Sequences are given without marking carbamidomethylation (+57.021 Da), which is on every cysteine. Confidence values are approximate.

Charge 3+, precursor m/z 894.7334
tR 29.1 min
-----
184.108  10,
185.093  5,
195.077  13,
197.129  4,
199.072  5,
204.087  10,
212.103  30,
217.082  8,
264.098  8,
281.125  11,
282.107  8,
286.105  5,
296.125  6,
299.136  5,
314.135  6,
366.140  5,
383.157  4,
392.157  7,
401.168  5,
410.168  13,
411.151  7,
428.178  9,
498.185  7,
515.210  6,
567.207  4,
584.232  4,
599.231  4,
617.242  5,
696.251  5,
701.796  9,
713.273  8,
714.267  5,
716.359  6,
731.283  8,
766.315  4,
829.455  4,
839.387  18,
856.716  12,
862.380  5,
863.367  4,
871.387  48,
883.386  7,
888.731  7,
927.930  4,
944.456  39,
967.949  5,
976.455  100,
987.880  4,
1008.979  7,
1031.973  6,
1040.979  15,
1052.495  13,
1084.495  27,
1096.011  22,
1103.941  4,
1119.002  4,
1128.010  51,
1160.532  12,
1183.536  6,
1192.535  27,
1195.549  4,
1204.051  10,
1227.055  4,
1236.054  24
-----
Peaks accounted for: y11++ (701.796), y12++ +E (766.315), y14++ +PL (871.387), y15++ +I (927.930), y16++ +P (976.455), y17++ +E (1040.979), y18++ +S (1084.495), y19++ +S (1128.010), y20++ +E (1192.535), y21++ +S (1236.054), y22+++ +P (856.716), b2 +NP (212.103), b3 +S (299.136), b4 +E (428.178), b5 +S (515.210), b7 +SE (731.283), y14-CH4SO++ (839.387), y14-H2O++ (862.380), y16-CH4SO++ (944.456), y16-NH3++ (967.949), y17-CH4SO++ (1008.979), y17-H2O++ (1031.973), y18-CH4SO++ (1052.495), y19-CH4SO++ (1096.011), y19-H2O++ (1119.002), y20-CH4SO++ (1160.532), y20-H2O++ (1183.536), y21-CH4SO++ (1204.051), b2-NH3 (195.077), b3-H2O (281.125), b3-NH3 (282.107), b4-H2O (410.168), b4-NH3 (411.151), b5-NH3 (498.185), b6-H2O (584.232), b7-H2O (713.273), a2 (184.108), prec-H2O+++ (888.731), internal-PS (185.093), internal-SE-H2O (199.072), internal-SE (217.082), internal-PSE-H2O (296.125), internal-PSE (314.135), internal-PSES (401.168), internal-PSESSE (617.242)
Candidate: NPSESSEPIPLESREEYM(ox)NGMNR
Chance of being right: 65%
Alternatives: NPSESSEPIPLESREEYMNGM(ox)NR, probability 25%
From protein: Alpha-S1-casein (CSN1S1, P47710) | Protein's organism: Homo sapiens | Measured neutral mass: 2681.178 Da

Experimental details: Sample: Homo sapiens. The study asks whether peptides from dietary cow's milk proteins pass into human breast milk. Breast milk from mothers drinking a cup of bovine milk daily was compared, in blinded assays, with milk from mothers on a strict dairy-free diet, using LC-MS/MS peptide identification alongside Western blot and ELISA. Fragmentation | HCD.